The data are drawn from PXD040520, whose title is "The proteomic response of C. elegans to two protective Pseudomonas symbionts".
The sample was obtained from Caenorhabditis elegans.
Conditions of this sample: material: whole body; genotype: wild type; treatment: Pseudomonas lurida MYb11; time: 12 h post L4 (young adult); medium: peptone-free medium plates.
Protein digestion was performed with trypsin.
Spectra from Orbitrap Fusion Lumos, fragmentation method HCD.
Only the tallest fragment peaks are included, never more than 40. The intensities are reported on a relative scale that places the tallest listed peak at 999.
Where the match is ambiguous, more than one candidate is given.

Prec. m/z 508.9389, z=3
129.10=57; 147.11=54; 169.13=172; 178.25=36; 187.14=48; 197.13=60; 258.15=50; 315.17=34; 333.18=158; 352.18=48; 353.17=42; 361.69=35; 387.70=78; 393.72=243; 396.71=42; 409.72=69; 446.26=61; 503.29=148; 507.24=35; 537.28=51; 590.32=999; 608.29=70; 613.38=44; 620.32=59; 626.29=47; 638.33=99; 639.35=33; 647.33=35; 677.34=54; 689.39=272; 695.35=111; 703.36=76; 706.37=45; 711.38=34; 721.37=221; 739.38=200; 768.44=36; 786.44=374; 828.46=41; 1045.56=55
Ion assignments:
m/z 147.11: y1 +K
m/z 333.18: y3 +GE
m/z 446.26: y4 +L
m/z 503.29: y5 +G
m/z 590.32: y6 +S
m/z 689.39: y7 +V
m/z 786.44: y8 +P
m/z 393.72: y8++
m/z 1045.56: y11 +GTT
m/z 706.37: y14++ +TQH
m/z 537.28: b5
m/z 638.33: b6 +T
m/z 739.38: b7 +T
m/z 129.10: y1-H2O
m/z 258.15: y2-H2O
m/z 315.17: y3-H2O
m/z 768.44: y8-H2O
m/z 647.33: y13-NH3++
m/z 197.13: b2-H2O
m/z 620.32: b6-H2O
m/z 721.37: b7-H2O
m/z 409.72: b8-H2O++
m/z 187.14: a2
m/z 711.38: a7
Candidate: LTQHGTTPVSGLGEK - 99%
Theoretical neutral mass: 1523.7944 Da | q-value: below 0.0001 | Protein: Nucleoporin_N domain-containing protein (npp-8, Q95Y15) | Species: Caenorhabditis elegans | Observed mass: 1523.795 Da | Order taken from the database: T2-H4, G13-E14